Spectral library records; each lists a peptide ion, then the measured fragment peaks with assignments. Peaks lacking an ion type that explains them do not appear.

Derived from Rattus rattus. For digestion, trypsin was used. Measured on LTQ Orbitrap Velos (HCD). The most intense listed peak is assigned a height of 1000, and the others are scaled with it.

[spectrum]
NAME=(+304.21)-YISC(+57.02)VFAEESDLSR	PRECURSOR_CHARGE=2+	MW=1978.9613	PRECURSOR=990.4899
# m/z (Th)	RA	annotation
112.087	108	imm(R-NH3)
136.076	437	imm(Y)
158.093	258	y1-NH3
175.119	893	y1
201.124	94	IS internal
219.113	98	FA internal
245.125	205	y2-NH3
248.070	143	SC(+57.02) internal
262.151	127	y2
305.209	184	intact tag
347.139	151	SC(+57.02)V internal
357.225	93	y3-H2O
375.235	776	y3
440.278	472	a1
468.273	1000	b1
577.294	208	y5
581.357	135	b2
706.337	129	y6
1053.483	98	y9
Certainty: 99%

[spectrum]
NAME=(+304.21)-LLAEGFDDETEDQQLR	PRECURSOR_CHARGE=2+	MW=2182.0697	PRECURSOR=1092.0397
# m/z (Th)	RA	annotation
158.093	160	y1-NH3
175.119	535	y1
288.205	76	y2
305.208	250	intact tag
390.298	220	a1
418.293	1000	b1
527.293	75	y4-NH3
531.376	241	b2
544.320	522	y4
602.413	112	b3
659.351	90	y5
1018.484	77	y8
Certainty: 99%

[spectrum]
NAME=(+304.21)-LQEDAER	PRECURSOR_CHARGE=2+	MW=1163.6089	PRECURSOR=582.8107
# m/z (Th)	RA	annotation
102.055	83	imm(E)
112.087	82	imm(R-NH3)
158.093	213	y1-NH3
175.119	1000	y1
201.087	115	AE internal
287.136	101	y2-NH3
304.162	78	y2
305.209	74	intact tag
375.199	796	y3
390.299	71	a1
418.294	292	b1
490.226	206	y4
546.354	101	b2
619.269	131	y5
730.303	124	y6-NH3
747.328	120	y6
790.423	134	b4
Certainty: 99%